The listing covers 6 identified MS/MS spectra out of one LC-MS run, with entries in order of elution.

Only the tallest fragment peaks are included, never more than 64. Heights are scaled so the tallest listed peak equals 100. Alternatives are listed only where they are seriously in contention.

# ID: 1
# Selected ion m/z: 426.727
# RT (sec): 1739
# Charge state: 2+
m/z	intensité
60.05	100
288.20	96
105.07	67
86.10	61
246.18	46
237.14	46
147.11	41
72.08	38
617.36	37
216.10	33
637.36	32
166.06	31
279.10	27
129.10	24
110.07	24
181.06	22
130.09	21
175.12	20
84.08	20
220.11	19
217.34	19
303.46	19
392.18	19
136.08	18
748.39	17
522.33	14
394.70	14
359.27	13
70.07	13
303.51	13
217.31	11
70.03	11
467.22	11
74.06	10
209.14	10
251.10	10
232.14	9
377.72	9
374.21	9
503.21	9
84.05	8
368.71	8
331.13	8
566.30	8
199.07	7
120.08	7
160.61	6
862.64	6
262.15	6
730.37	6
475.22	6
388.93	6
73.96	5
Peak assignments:
y1 +K	147.11
y2 +V	246.18
y3 +I	359.27
y4 +Y	522.33
y5 +D	637.36
b2 +SQ	216.10
b3 +D	331.13
y1-H2O	129.10
y1-NH3	130.09
y6-NH3	748.39
y6-H2O^2+	374.21
b2-NH3	199.07
a1	60.05
internal DYI	392.18
imm(V)	72.08
imm(Q-NH3)	84.05
imm(K-NH3)	84.08
imm(L/I)	86.10
imm(Y)	136.08
Call: SQDYIVK
P(correct): 0.99
Modifications: none
Molecular formula: C38H61N9O13
Calculated monoisotopic mass: 851.4389 Da
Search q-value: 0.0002
Taxon: Drosophila melanogaster
Precursor neutral mass: 851.439 Da

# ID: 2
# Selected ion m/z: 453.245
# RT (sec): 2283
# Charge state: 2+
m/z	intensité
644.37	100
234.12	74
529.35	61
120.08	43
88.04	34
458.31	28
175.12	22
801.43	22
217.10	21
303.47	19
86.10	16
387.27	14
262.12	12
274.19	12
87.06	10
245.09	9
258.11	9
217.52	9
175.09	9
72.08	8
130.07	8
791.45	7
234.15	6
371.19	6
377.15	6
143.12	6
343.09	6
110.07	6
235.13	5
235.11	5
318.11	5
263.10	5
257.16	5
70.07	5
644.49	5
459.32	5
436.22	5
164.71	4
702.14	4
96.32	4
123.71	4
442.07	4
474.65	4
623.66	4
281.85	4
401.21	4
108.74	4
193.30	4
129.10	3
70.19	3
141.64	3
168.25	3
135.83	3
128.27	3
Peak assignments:
y1 +R	175.12
y2 +V	274.19
y3 +I	387.27
y4 +A	458.31
y5 +A	529.35
y6 +D	644.37
b2 +NF	262.12
b3 +D	377.15
y2-NH3	257.16
b2-NH3	245.09
a1	87.06
a2	234.12
internal DAA	258.11
internal FD	263.10
internal DAAI	371.19
imm(V)	72.08
imm(L/I)	86.10
imm(D)	88.04
imm(F)	120.08
a2 13C	235.13
Call: NFDAAIVR
P(correct): 0.99
Modifications: none
Molecular formula: C40H64N12O12
Calculated monoisotopic mass: 904.4767 Da
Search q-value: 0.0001
Taxon: Drosophila melanogaster
Precursor neutral mass: 904.475 Da

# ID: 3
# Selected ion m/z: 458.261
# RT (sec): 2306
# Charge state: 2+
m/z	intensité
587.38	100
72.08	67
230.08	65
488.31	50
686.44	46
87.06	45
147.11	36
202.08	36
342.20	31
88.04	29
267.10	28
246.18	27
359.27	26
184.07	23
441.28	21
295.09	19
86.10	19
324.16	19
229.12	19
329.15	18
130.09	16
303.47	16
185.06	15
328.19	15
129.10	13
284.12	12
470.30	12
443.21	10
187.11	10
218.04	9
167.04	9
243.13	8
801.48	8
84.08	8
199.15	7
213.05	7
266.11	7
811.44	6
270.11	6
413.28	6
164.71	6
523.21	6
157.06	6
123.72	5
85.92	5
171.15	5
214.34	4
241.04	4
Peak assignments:
y1 +K	147.11
y2 +V	246.18
y3 +L	359.27
y4 +E	488.31
y5 +V	587.38
y6 +V	686.44
y7 +D	801.48
b2 +ND	230.08
b3 +V	329.15
y1-H2O	129.10
y1-NH3	130.09
y4-H2O	470.30
b2-NH3	213.05
a1	87.06
a2	202.08
internal VV-CO	171.15
internal VV	199.15
internal VE	229.12
internal EL	243.13
internal VVE	328.19
internal VEL	342.20
internal DVVE	443.21
imm(V)	72.08
imm(K-NH3)	84.08
imm(L/I)	86.10
imm(D)	88.04
Call: NDVVELVK
P(correct): 0.99
Modifications: none
Molecular formula: C40H70N10O14
Calculated monoisotopic mass: 914.5073 Da
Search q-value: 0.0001
Taxon: Drosophila melanogaster
Precursor neutral mass: 914.507 Da

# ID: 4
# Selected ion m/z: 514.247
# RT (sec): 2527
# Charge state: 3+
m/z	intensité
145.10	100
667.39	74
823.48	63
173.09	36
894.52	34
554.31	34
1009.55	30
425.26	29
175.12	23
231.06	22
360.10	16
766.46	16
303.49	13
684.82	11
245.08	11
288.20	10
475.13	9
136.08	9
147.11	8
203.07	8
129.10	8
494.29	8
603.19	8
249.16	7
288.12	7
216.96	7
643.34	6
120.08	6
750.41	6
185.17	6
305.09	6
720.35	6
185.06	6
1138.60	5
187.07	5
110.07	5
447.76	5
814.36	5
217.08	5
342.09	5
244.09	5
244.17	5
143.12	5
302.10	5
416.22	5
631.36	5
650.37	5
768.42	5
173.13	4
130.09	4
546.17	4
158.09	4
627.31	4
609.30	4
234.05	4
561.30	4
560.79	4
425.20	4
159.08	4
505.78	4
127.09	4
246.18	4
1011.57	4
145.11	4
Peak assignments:
y1 +R	175.12
y2 +L	288.20
y3 +H	425.26
y4 +E	554.31
y5 +L	667.39
y6 +V	766.46
y7 +G	823.48
y8 +A	894.52
y8^2+	447.76
y9 +D	1009.55
y10 +E	1138.60
y11^2+ +D	627.31
y12^2+ +D	684.82
y13^2+ +A	720.35
b2 +TA	173.09
b3 +D	288.12
y1-NH3	158.09
y5-NH3	650.37
y10-H2O^2+	560.79
a2	145.10
internal AD-CO	159.08
internal AD	187.07
internal DD-CO	203.07
internal DE-CO	217.08
internal DD	231.06
internal DAG	244.09
internal DE	245.08
internal ADD	302.10
internal DDE-H2O	342.09
internal DDE	360.10
internal DDED	475.13
imm(H)	110.07
y10-H2O^2+ 13C	561.30
Call: TADDEDAGVLEHLR
P(correct): 0.99
Modifications: none
Molecular formula: C63H101N19O26
Calculated monoisotopic mass: 1539.7165 Da
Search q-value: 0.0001
Taxon: Drosophila melanogaster
Precursor neutral mass: 1539.719 Da

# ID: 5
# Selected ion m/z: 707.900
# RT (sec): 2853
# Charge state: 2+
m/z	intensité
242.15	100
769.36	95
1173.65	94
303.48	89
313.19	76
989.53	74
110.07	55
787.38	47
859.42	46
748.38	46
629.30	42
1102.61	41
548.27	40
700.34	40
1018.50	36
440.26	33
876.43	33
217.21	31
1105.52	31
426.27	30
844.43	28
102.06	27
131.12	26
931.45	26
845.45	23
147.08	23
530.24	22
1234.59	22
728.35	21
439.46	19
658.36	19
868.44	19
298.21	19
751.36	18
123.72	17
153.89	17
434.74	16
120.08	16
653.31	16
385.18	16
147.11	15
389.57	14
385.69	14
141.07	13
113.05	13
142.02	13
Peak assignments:
y1 +K	147.11
y5	548.27
y7 +SI	748.38
y8 +Q	876.43
y9 +L	989.53
y10 +L	1102.61
y11 +A	1173.65
b2 +IQ	242.15
b3 +A	313.19
b4 +L	426.27
y8-NH3	859.42
internal ALL	298.21
Call: IQALLQSIGDQTK
P(correct): 0.99
Modifications: none
Molecular formula: C61H107N17O21
Calculated monoisotopic mass: 1413.7827 Da
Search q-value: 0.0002
Precursor neutral mass: 1413.785 Da
Another precursor seems to contribute: HTFSGVASVESSSGEAFHVGK, 3+, precursor 707.34. Ions: y4 440.26, b5 530.24, b6 629.30, b7 700.34, y8 844.43, y10 1018.50, y11 1105.52

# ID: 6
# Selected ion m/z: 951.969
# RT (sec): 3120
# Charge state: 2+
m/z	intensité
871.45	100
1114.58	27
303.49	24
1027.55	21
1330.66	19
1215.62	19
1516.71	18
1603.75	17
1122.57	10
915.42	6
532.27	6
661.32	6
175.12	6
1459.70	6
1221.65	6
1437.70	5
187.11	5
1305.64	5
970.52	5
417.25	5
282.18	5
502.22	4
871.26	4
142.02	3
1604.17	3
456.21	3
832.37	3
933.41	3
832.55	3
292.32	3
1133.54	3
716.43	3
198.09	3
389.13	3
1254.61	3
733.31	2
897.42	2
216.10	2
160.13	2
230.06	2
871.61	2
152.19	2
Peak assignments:
y1 +R	175.12
y3 +LE	417.25
y4 +D	532.27
y5 +E	661.32
y7 +PL	871.45
y8 +V	970.52
y9 +G	1027.55
y10 +S	1114.58
y11 +T	1215.62
y12 +D	1330.66
y13 +E	1459.70
y14 +G	1516.71
y15 +S	1603.75
b2 +VS	187.11
b10	933.41
b3-H2O	282.18
internal SGED	389.13
Call: VSISGEDTSGVPLEDLER
P(correct): 0.99
Modifications: none
Molecular formula: C79H131N21O33
Calculated monoisotopic mass: 1901.9218 Da
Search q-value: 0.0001
Precursor neutral mass: 1901.923 Da

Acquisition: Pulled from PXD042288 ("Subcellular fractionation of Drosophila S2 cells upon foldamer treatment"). Material from Drosophila melanogaster was analysed. Cells were separated with a subcellular protein fractionation kit with an adapted MNase step, then digested by iST with SP3. Peptides were run on nanoLC C18 with a 50-min gradient and DDA on a Q Exactive HF or Orbitrap Exploris 480. Recorded for this sample: material: cultured cells; medium: Schneider's Drosophila medium; time: 48 h. The digest was prepared with trypsin. MS2 spectra: HCD, acquired on Q Exactive HF.